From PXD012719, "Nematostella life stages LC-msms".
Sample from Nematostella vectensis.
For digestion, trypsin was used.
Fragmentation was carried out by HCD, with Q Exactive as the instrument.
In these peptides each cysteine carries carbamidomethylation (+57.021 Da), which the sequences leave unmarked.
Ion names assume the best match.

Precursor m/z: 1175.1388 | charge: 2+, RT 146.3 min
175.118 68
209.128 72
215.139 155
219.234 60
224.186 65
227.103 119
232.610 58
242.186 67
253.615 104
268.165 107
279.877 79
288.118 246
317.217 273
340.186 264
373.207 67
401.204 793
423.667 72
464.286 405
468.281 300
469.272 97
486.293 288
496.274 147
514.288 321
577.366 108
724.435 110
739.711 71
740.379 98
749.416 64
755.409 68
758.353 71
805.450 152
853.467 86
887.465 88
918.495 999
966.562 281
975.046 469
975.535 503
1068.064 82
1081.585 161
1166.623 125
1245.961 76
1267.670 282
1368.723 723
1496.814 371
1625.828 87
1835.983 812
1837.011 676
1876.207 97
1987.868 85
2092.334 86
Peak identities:
215.14  b2+
227.10  int. PE
242.19  y2-H2O+
268.17  b3-H2O+
288.12  int. TAD
317.22  y3+
340.19  int. LPE
373.21  a4+
401.20  b4+
464.29  y4+
468.28  int. PELK
486.29  a5+
496.27  b5-H2O+
514.29  b5+
577.37  y5+
724.44  y6+
740.38  b7+
755.41  int. PELKTW
805.45  y13++
853.47  b8+
918.50  y15++
966.56  y8+
975.05  y16++
1068.06  y18++
1081.59  y9+
1166.62  precursor-NH3++
1267.67  y10+
1368.72  y11+
1496.81  b13+
1625.83  b14+
1835.98  y15+
Best candidate: LTADLPELKTWDLEFLFGIK
Match confidence: very strong
Formula: C113H173N23O31; Precursor mass error: -1.6 ppm; Backbone bonds with an ion: 14 of 19; Order taken from the database: L1-T2, A3-D4, P6-E7, G18-K20